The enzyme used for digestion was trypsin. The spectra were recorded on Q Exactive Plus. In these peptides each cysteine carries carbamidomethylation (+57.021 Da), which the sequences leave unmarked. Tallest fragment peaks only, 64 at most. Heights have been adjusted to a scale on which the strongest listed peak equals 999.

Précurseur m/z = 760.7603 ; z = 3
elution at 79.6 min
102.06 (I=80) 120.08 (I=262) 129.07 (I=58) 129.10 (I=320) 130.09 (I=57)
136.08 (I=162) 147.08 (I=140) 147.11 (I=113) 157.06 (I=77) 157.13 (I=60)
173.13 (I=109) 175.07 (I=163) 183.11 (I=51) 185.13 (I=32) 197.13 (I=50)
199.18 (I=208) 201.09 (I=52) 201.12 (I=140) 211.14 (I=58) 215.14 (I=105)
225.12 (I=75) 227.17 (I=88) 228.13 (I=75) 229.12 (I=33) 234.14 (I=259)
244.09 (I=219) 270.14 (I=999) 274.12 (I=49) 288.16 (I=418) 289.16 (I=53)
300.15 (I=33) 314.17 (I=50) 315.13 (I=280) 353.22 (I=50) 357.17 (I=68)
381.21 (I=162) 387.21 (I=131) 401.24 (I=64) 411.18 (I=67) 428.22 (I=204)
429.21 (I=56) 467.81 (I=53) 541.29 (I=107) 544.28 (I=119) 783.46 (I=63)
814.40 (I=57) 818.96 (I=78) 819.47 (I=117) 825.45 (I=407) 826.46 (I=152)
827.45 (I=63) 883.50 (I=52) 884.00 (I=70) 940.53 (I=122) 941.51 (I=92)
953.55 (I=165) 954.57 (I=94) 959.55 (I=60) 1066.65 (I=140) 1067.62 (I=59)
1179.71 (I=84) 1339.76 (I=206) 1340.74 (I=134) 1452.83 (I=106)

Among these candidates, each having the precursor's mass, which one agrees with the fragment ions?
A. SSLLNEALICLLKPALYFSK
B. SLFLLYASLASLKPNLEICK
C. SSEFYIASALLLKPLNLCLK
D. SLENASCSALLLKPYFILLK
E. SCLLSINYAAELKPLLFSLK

Answer: A

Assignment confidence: 99%
What each peak is: 102.06 immonium E, 120.08 immonium F, 129.10 y1-H2O+, 130.09 y1-NH3+, 136.08 immonium Y, 147.08 a2+, 147.11 y1+, 157.06 b2-H2O+, 157.13 internal AL-CO, 173.13 internal SL-CO, 175.07 b2+, 183.11 internal SL-H2O, 185.13 internal AL, 199.18 internal LL-CO, 201.09 internal EA, 201.12 internal SL, 227.17 internal LL, 228.13 internal LN, 234.14 y2+, 244.09 internal NE, 270.14 b3-H2O+, 274.12 internal IC, 288.16 b3+, 314.17 internal EAL, 315.13 internal NEA, 381.21 y3+, 387.21 internal LIC, 401.24 b4+, 428.22 internal LNEA, 544.28 y4+, 783.46 y13++, 825.45 y7+, 883.50 y15++, 884.00 y15++ M+1, 940.53 y16++, 953.55 y8+, 1066.65 y9+, 1179.71 y10+, 1339.76 y11+, 1452.83 y12+